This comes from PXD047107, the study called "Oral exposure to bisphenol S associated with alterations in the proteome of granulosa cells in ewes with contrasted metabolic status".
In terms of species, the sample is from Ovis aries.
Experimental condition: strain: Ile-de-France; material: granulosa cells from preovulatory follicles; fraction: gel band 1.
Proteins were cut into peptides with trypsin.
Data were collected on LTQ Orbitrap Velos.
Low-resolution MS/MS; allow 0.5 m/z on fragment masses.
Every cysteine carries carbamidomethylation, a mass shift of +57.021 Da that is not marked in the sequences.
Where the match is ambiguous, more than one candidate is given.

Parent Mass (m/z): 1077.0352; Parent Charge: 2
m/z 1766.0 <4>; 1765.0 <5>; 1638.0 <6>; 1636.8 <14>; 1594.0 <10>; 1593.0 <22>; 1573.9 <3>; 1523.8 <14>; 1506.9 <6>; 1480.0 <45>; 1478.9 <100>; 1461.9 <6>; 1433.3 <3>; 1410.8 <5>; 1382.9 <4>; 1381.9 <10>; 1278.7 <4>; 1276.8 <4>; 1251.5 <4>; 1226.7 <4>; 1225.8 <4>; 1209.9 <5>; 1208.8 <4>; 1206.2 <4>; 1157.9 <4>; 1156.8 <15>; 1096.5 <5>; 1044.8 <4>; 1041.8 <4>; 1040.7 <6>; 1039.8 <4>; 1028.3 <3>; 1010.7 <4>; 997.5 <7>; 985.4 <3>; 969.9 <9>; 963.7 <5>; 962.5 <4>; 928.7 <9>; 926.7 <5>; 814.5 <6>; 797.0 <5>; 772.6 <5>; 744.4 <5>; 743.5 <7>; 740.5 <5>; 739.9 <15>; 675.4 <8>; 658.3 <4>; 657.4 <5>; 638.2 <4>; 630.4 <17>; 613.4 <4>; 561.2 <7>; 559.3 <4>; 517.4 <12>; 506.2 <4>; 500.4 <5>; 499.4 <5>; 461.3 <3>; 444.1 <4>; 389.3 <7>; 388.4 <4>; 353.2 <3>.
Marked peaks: 389.3 (y3), 517.4 (y4), 630.4 (y5), 743.5 (y6), 814.5 (y7), 928.7 (y8), 1156.8 (y10), 1381.9 (y12), 1478.9 (y13), 739.9 (y13^2), 1593.0 (y14), 797.0 (y14^2), 926.7 (y16^2), 969.9 (y17^2), 561.2 (b5), 675.4 (b6), 997.5 (b9), 1096.5 (b10), 1410.8 (b13), 1523.8 (b14), 1636.8 (b15), 1765.0 (b16), 499.4 (y4-18), 613.4 (y5-17), 1039.8 (y9-18), 1040.7 (y9-17), 1461.9 (y13-17), 657.4 (b6-18), 1506.9 (b14-17), 1041.8 (y9-17 13C), 1157.9 (y10 13C), 1382.9 (y12 13C), 1480.0 (y13 13C), 1594.0 (y14 13C), 1638.0 (b15 13C), 1766.0 (b16 13C)
First choice: DVSCVNPPQVENAIIQNQK
Estimated probability: 0.99
Other possibilities: nothing close
Mods: only the fixed ones
Chemical formula: C90H149N27O32S
Calculated mass: 2152.0583 Da
Mass error: -1.1 ppm
Bonds covered: 13 of 18
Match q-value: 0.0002
Stretches of unproven order: D1-V2, C4-V5, P8-Q9, N17-K19